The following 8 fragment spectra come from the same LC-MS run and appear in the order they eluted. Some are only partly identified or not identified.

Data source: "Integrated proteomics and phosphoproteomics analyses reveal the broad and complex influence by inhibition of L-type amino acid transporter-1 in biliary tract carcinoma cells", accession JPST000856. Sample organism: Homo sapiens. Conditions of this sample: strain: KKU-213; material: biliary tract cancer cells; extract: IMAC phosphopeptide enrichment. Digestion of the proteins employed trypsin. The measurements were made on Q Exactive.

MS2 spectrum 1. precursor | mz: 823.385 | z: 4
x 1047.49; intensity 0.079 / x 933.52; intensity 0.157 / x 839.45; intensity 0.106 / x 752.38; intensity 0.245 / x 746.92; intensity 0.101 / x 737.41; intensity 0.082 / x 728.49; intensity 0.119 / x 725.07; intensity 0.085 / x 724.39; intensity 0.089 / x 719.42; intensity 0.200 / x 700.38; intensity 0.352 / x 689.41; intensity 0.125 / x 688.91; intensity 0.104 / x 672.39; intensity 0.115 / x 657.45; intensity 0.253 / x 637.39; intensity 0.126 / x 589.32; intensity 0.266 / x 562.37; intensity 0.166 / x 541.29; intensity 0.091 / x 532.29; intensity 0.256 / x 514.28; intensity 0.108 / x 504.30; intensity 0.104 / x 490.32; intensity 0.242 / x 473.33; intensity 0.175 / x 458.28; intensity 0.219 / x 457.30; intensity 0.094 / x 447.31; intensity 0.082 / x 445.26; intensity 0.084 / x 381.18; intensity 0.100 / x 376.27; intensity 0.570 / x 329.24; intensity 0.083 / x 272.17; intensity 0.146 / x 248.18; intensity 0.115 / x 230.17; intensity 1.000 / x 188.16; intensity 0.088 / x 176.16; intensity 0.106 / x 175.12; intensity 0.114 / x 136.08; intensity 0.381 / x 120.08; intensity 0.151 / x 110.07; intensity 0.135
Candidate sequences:
* (+229.16)-TNSPAYS(+79.97)DIS(+79.97)DAGEDGEGK(+229.16)VDSVK(+229.16) at M+2 [good]
Matched intensity: 50%
Labelled peaks:
136.08	Y immonium
230.17	cleaved tag
376.27	y1
445.26	b2
504.30	a3
514.28	b3-H2O
532.29	b3
562.37	y3
672.39	a5
688.91	y9++
689.41	y9++ isotope
700.38	b5
737.41	y10-H2O++
839.45	y12++
1047.49	b8-H3PO4

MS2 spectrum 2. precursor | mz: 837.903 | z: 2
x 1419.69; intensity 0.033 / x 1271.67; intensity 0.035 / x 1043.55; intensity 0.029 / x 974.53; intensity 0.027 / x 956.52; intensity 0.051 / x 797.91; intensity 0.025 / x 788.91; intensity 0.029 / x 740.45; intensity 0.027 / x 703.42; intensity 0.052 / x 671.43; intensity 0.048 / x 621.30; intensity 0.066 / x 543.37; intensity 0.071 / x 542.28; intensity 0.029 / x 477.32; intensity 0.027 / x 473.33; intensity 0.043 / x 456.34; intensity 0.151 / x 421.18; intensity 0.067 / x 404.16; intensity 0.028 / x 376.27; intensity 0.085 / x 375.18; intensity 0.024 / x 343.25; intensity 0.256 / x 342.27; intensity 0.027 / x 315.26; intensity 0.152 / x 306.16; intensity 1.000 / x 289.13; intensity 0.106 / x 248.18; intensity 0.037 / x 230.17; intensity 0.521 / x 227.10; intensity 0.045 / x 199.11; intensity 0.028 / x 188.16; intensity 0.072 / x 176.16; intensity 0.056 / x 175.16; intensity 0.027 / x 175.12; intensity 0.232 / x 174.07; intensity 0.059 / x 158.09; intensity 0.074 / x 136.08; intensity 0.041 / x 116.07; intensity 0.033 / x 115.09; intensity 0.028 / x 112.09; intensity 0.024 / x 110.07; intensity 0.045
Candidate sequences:
* (+229.16)-ILSQSTDS(+79.97)LN(+0.98)MR [good]
Matched intensity: 77%
Labelled peaks:
112.09	R-NH3 immonium
158.09	y1-NH3
175.12	y1
230.17	cleaved tag
289.13	y2-NH3
306.16	y2
315.26	a1
343.25	b1
404.16	y3-NH3
421.18	y3
456.34	b2
543.37	b3
671.43	b4
740.45	b5-H2O
788.91	prec-H3PO4++
956.52	b7-H2O
974.53	b7
1043.55	b8-H3PO4
1271.67	b10-H3PO4

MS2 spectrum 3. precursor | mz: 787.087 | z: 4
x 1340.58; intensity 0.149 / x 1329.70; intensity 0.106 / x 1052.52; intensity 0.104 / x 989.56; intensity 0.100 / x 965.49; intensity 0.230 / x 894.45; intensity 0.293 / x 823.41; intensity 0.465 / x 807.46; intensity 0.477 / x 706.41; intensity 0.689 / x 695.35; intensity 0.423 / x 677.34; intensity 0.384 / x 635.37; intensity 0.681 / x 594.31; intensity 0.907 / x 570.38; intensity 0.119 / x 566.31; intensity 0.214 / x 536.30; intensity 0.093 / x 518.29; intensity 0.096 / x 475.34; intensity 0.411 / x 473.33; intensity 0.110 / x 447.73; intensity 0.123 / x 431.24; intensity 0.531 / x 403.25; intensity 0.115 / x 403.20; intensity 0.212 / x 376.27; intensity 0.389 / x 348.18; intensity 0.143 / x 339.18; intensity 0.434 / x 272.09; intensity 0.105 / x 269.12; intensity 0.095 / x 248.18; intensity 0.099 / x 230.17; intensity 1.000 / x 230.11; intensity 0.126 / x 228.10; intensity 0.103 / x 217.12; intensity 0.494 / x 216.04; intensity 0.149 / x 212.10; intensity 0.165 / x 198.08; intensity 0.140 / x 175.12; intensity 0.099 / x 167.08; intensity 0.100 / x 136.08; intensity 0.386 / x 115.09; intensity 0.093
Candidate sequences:
* (+229.16)-GGSYTQAASS(+79.97)DS(+79.97)AQGSDVS(+79.97)LTAC(+57.02)K(+229.16)V [speculative]
* (+229.16)-GGSYTQAASS(+79.97)DSAQGS(+79.97)DVS(+79.97)LTAC(+57.02)K(+229.16)V [speculative]
* (+229.16)-GGSYTQAASSDS(+79.97)AQGS(+79.97)DVS(+79.97)LTAC(+57.02)K(+229.16)V [speculative]
* (+229.16)-GGSYTQAASS(+79.97)DS(+79.97)AQGS(+79.97)DVSLTAC(+57.02)K(+229.16)V [speculative]
Localization is not certain.
Labelled peaks, assuming the first:
136.08	Y immonium
212.10	int. TQ-H2O
230.11	int. TQ
230.17	cleaved tag
403.25	a3
431.24	b3
475.34	y2
518.29	int. C(+57.02)K(+229.16)
566.31	a4
594.31	b4
635.37	y3
677.34	b5-H2O
695.35	b5
706.41	y4
807.46	y5
823.41	b6
894.45	b7
965.49	b8
989.56	y7-H3PO4
1052.52	b9

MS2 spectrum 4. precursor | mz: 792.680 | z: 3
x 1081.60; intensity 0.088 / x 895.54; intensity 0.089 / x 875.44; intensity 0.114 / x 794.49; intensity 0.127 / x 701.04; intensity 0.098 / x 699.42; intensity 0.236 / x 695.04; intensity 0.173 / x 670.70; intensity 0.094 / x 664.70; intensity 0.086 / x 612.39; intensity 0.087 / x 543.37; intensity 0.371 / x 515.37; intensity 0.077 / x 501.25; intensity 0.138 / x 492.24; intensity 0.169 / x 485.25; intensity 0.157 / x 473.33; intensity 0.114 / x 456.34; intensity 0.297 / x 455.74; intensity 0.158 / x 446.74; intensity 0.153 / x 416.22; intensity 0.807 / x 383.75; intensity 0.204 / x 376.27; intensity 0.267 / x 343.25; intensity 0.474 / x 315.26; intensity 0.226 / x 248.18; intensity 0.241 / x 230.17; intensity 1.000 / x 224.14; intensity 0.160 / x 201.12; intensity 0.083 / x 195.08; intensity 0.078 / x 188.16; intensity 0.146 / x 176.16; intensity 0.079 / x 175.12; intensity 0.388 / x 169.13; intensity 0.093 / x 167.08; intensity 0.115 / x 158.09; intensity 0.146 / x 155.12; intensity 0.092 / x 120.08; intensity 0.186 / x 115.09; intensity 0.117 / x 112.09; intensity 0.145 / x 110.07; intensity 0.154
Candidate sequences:
* (+229.16)-LLSSS(+79.97)LT(+79.97)ADC(+57.02)SLRS(+79.97)PSGR [tentative]
* (+229.16)-LLSS(+79.97)SLT(+79.97)ADC(+57.02)SLRS(+79.97)PSGR [speculative]
* (+229.16)-LLSS(+79.97)S(+79.97)LTADC(+57.02)SLRS(+79.97)PSGR [speculative]
Localization is not certain.
Labelled peaks, assuming the first:
112.09	R-NH3 immonium
158.09	y1-NH3
175.12	y1
201.12	int. LS
230.17	cleaved tag
315.26	a1
343.25	b1
416.22	y4
456.34	b2
485.25	y5-H3PO4
501.25	y9-H3PO4++
515.37	a3
543.37	b3
612.39	b4-H2O
699.42	b5-H3PO4

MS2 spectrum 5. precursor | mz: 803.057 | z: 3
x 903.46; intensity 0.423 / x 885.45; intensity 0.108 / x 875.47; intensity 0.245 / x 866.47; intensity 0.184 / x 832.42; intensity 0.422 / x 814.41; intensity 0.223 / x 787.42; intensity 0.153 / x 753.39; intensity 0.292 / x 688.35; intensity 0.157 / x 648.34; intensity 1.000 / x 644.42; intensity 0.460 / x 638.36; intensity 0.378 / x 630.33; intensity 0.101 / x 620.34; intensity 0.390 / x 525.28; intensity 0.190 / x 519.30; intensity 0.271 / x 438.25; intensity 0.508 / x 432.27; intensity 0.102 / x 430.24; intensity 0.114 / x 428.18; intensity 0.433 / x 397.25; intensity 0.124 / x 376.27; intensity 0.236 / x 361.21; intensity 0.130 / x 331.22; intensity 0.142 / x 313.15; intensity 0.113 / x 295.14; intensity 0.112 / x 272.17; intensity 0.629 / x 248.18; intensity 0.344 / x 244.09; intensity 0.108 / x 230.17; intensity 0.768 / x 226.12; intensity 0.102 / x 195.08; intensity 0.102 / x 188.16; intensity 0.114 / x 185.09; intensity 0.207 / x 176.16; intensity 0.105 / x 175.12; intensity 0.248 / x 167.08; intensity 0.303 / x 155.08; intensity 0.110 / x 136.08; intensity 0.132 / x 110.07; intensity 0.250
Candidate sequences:
* (+229.16)-TTSEPSAPSQDLLDLSPS(+79.97)PR [firm]
Matched intensity: 75%
Labelled peaks:
167.08	int. PS-H2O
175.12	y1
185.09	int. PS
230.17	cleaved tag
244.09	int. QD
272.17	y2
295.14	int. PSQ-H2O
313.15	int. PSQ
331.22	b1
428.18	int. PSQD
432.27	b2
438.25	y4-H3PO4
519.30	b3
525.28	y5-H3PO4
620.34	a4
630.33	b4-H2O
638.36	y6-H3PO4
648.34	b4
753.39	y7-H3PO4
814.41	b6-H2O
832.42	b6
866.47	y8-H3PO4
875.47	a7
885.45	b7-H2O
903.46	b7

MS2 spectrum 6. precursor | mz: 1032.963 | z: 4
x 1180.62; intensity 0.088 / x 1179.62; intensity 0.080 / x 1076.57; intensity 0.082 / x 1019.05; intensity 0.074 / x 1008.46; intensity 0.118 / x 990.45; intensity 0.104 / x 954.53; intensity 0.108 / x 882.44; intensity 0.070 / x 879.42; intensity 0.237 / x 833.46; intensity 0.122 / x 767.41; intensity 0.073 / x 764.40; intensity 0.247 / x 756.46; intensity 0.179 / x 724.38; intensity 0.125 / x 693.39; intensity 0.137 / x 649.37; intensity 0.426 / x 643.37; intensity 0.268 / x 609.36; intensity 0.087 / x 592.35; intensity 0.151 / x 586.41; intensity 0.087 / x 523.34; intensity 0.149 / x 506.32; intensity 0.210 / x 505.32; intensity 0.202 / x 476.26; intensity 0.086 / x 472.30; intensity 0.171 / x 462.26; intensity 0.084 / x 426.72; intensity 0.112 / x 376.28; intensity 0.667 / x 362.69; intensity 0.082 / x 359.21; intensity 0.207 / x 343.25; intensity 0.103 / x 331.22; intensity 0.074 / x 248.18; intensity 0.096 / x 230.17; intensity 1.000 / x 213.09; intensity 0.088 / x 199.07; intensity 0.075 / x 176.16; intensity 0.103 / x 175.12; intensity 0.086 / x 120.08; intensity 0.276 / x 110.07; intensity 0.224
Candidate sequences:
* (+229.16)-ELHENVLDK(+229.16)ELEENDS(+79.97)ENS(+79.97)EFEDDGSEK(+229.16) at M+2 [fair]
* (+229.16)-ELHENVLDK(+229.16)ELEEN(+0.98)DS(+79.97)ENS(+79.97)EFEDDGSEK(+229.16) at M+1 [speculative]
* (+229.16)-ELHENVLDK(+229.16)ELEENDS(+79.97)EN(+0.98)S(+79.97)EFEDDGSEK(+229.16) at M+1 [speculative]
The 1 Da shift has two readings: isotope or deamidation.
Labelled peaks, assuming the first:
110.07	H immonium
120.08	F immonium
230.17	cleaved tag
331.22	a1
359.21	b1
376.28	y1
426.72	b5++
472.30	b2
476.26	b6++
505.32	y2
506.32	y2 isotope
592.35	y3
609.36	b3
649.37	y4
764.40	y5
833.46	b10++
879.42	y6
954.53	b12++
990.45	y7-H2O
1008.46	y7
1019.05	b13++
1179.62	b8
1180.62	b8 isotope

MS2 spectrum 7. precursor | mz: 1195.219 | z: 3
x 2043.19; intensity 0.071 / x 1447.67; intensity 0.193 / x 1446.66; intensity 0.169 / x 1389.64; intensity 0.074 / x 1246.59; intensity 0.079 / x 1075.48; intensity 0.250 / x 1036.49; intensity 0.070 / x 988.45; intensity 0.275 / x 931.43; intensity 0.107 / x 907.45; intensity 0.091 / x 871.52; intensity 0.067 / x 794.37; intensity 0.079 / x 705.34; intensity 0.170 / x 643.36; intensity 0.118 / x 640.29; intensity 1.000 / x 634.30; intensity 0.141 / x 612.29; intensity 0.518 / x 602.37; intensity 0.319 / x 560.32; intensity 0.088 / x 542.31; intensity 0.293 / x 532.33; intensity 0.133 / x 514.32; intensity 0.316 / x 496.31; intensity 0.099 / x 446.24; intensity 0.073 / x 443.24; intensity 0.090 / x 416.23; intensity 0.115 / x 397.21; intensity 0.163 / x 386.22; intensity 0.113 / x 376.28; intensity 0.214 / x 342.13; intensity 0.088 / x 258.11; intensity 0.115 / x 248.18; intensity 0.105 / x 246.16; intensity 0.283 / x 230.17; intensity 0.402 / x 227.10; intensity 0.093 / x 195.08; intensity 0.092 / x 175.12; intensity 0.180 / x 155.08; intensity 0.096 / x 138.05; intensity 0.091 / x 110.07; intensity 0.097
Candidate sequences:
* (+229.16)-SS(+79.97)GVPGLESEVAGAQETEVGGSGISGPEAGMAEAR at M+1 [fair]
* (+229.16)-S(+79.97)SGVPGLESEVAGAQETEVGGSGISGPEAGMAEAR at M+1 [speculative]
Localization is not certain.
Labelled peaks, assuming the first:
155.08	int. PG
175.12	y1
227.10	int. PE
230.17	cleaved tag
246.16	y2
258.11	int. QE
386.22	b2-H3PO4
397.21	int. PGLE
443.24	b3-H3PO4
446.24	y4
542.31	b4-H3PO4
612.29	a4
634.30	y6
640.29	b4
705.34	y7
794.37	b6
907.45	b7
931.43	y9
988.45	y10
1036.49	b8
1075.48	y11
1389.64	y15
1446.66	y16
1447.67	y16 isotope

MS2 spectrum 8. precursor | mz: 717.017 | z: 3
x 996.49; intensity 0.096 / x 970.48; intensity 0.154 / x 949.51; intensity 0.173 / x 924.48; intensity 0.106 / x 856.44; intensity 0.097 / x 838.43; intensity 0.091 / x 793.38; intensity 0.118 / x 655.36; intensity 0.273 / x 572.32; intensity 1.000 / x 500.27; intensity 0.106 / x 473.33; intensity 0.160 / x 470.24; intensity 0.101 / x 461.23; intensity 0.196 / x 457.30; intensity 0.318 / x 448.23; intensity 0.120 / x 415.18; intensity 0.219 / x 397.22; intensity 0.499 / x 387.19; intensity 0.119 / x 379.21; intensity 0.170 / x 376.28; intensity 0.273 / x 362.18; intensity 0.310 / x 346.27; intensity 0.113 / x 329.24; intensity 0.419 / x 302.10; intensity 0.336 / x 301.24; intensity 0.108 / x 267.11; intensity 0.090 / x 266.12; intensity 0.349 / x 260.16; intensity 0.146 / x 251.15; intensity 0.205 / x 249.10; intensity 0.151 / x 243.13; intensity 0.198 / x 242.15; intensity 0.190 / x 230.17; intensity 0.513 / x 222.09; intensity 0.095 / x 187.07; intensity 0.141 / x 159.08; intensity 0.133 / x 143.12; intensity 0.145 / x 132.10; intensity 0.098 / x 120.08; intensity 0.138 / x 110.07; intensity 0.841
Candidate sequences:
* (+229.16)-VQDT(+79.97)SNTGLGEDIIHQL [tentative]
* (+229.16)-VQDTS(+79.97)NTGLGEDIIHQL [tentative]
* (+229.16)-VQDTSNT(+79.97)GLGEDIIHQL [speculative]
Localization is not certain.
Labelled peaks, assuming the first:
110.07	H immonium
132.10	y1
159.08	int. TG
187.07	int. GE
230.17	cleaved tag
242.15	y2-H2O
243.13	y2-NH3
251.15	int. IH
260.16	y2
266.12	int. HQ
301.24	a1
302.10	int. GED
329.24	b1
379.21	y3-H2O
397.22	y3
415.18	int. LGED
457.30	b2
572.32	b3
655.36	b4-H3PO4
856.44	b6-H3PO4
924.48	y8